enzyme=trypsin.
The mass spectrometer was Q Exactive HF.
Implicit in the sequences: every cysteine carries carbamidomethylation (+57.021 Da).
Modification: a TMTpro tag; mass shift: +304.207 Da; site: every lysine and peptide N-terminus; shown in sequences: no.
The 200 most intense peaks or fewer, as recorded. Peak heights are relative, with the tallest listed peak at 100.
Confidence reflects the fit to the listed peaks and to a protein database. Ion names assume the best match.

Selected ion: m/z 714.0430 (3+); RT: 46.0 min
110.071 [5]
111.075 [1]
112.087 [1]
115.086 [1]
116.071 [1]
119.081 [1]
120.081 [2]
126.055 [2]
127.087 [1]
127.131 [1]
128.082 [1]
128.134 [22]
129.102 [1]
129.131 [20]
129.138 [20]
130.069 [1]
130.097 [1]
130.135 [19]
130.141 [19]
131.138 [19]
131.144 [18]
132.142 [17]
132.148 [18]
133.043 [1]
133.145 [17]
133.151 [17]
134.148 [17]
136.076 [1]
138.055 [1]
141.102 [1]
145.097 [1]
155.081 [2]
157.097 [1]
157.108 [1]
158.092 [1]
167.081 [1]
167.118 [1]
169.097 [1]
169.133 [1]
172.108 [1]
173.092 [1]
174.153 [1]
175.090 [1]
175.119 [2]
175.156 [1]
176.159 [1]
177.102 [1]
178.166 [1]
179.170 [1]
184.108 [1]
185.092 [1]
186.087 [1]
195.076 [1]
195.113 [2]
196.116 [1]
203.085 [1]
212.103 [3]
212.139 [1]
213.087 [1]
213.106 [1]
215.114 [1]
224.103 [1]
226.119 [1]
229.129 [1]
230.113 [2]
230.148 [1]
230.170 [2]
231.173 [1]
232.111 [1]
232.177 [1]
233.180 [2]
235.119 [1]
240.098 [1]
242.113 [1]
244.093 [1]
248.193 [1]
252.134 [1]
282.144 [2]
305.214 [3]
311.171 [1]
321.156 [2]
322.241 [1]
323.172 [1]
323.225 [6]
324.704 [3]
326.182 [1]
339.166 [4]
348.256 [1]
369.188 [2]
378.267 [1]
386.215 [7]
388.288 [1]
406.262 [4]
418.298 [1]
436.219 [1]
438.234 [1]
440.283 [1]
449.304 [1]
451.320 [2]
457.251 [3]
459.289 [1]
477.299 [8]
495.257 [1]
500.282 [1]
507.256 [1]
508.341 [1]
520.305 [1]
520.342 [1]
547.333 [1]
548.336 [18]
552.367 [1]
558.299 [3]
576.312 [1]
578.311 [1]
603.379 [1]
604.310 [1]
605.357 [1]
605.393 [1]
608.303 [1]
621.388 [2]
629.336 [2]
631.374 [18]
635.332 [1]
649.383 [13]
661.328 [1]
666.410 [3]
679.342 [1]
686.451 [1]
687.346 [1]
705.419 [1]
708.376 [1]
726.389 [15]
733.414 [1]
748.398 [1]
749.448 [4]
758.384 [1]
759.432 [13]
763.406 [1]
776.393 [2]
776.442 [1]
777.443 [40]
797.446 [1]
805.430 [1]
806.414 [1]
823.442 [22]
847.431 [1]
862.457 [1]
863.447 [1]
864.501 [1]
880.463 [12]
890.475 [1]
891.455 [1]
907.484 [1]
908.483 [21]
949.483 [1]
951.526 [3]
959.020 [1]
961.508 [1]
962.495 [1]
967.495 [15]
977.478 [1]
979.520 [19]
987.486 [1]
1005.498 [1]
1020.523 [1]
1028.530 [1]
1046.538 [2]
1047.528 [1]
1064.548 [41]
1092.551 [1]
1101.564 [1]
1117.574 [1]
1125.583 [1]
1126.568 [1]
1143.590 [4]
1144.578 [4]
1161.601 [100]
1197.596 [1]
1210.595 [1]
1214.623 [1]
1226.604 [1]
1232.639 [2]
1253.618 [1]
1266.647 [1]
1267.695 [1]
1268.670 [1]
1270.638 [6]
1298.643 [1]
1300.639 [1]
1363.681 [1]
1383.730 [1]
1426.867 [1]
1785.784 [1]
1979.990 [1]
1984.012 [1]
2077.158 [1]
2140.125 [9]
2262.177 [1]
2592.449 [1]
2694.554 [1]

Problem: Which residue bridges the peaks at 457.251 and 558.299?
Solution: The two peaks differ by 101.048; this matches threonine (T), residue mass 101.048.

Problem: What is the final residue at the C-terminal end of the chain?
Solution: Arginine (R)

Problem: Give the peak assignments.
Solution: 175.119 -> y(1) +R | 386.215 -> y(4) +PGG | 457.251 -> y(5) +A | 229.129 -> y(5)^2+ | 558.299 -> y(6) +T | 629.336 -> y(7) +A | 726.389 -> y(8) +P | 823.442 -> y(9) +P | 880.463 -> y(10) +G | 967.495 -> y(11) +S | 1064.548 -> y(12) +P | 1161.601 -> y(13) +P | 1232.639 -> y(14) +A | 1363.681 -> y(15) +M | 406.262 -> b(1) +T | 477.299 -> b(2) +A | 548.336 -> b(3) +A | 649.383 -> b(4) +T | 777.443 -> b(5) +Q | 908.483 -> b(6) +M | 979.520 -> b(7) +A | 157.108 -> y(1)-H2O | 158.092 -> y(1)-NH3 | 215.114 -> y(2)-NH3 | 369.188 -> y(4)-NH3 | 805.430 -> y(9)-H2O | 806.414 -> y(9)-NH3 | 862.457 -> y(10)-H2O | 949.483 -> y(11)-H2O | 1046.538 -> y(12)-H2O | 1047.528 -> y(12)-NH3 | 1143.590 -> y(13)-H2O | 1144.578 -> y(13)-NH3 | 1214.623 -> y(14)-H2O | 608.303 -> y(14)-NH3^2+ | 459.289 -> b(2)-H2O | 631.374 -> b(4)-H2O | 759.432 -> b(5)-H2O | 890.475 -> b(6)-H2O | 891.455 -> b(6)-NH3 | 961.508 -> b(7)-H2O | 962.495 -> b(7)-NH3 | 378.267 -> a(1) | 449.304 -> a(2) | 520.342 -> a(3) | 621.388 -> a(4) | 749.448 -> a(5) | 951.526 -> a(7) | 2140.125 -> precursor | 127.087 -> int GP-CO | 141.102 -> int AP-CO | 145.097 -> int AT-CO | 155.081 -> int GP | 157.097 -> int PS-CO | 167.081 -> int PS-H2O | 167.118 -> int PP-CO | 169.097 -> int AP | 173.092 -> int AT | 175.090 -> int MA-CO | 185.092 -> int PS | 195.113 -> int PP | 203.085 -> int MA | 212.103 -> int PGG | 224.103 -> int PSG-H2O | 226.119 -> int APG | 230.113 -> int TQ | 242.113 -> int PSG | 252.134 -> int GPP | 282.144 -> int PPS | 323.172 -> int GPPA | 339.166 -> int PPSG | 436.219 -> int PPSGP | 438.234 -> int PPATA | 495.257 -> int PATAPG | 507.256 -> int PSGPPA | 112.087 -> immonium R-NH3 | 305.214 -> intact tag | 127.131 -> reporter | 128.134 -> reporter | 129.131 -> reporter | 129.138 -> reporter | 130.135 -> reporter | 130.141 -> reporter | 131.138 -> reporter | 131.144 -> reporter | 132.142 -> reporter | 132.148 -> reporter | 133.145 -> reporter | 133.151 -> reporter | 134.148 -> reporter | 196.116 -> int PP isotope | 213.106 -> int PGG isotope

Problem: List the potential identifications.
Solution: TAATQMAPPSGPPATAPGGR (0.99)

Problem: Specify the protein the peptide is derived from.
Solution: C-Jun-amino-terminal kinase-interacting protein 1 (Mapk8ip1, Q9R237), residues 237 to 256 (shared; other genes: 1).